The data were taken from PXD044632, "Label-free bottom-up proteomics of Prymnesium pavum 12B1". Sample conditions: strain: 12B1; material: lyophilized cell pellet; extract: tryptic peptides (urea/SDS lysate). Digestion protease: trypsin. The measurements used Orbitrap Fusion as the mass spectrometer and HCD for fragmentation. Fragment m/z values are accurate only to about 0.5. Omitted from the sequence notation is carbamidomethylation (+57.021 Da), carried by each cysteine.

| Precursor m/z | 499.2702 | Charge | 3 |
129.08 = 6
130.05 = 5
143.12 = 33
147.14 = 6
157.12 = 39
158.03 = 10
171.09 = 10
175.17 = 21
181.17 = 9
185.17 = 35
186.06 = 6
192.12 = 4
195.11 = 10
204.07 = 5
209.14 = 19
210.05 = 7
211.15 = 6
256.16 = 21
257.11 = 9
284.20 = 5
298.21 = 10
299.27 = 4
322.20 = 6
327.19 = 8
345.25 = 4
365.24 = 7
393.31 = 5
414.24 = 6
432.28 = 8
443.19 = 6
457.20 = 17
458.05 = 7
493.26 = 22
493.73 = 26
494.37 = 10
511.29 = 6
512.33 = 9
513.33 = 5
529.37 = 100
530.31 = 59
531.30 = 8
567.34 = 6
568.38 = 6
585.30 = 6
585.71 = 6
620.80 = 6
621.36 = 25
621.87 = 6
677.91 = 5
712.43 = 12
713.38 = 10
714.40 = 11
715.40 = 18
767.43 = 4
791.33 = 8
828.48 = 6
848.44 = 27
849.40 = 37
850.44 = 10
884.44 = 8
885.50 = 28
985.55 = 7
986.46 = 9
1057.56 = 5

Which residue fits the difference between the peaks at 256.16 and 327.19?
The interval measures 71.03 and matches alanine (A), residue mass 71.04.

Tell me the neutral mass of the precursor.
1494.789 Da, where the mass equals 3 times (m/z − 1.00728).

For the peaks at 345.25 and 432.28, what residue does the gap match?
The residue mass of serine (S) is 87.03, which matches the gap of 87.03.

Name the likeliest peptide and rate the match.
AAIALAHGFDPSAVR [firm, 99%]

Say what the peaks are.
143.12 (b2), 157.12 (y1-18), 175.17 (y1), 256.16 (b3), 327.19 (b4), 345.25 (y3), 432.28 (y4), 512.33 (y5-17), 529.37 (y5), 567.34 (b12-18^2), 585.30 (y11^2), 620.80 (y12^2), 791.33 (y7), 848.44 (y8), 985.55 (y9)

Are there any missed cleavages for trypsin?
No.

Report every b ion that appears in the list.
b2, b3 and b4.

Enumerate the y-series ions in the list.
y1, y3, y4, y5, y7, y8, y9, y11 and y12.

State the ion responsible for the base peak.
The ion y5 gives the peak at m/z 529.37; it corresponds to the last 5 residues (PSAVR), charge 1+.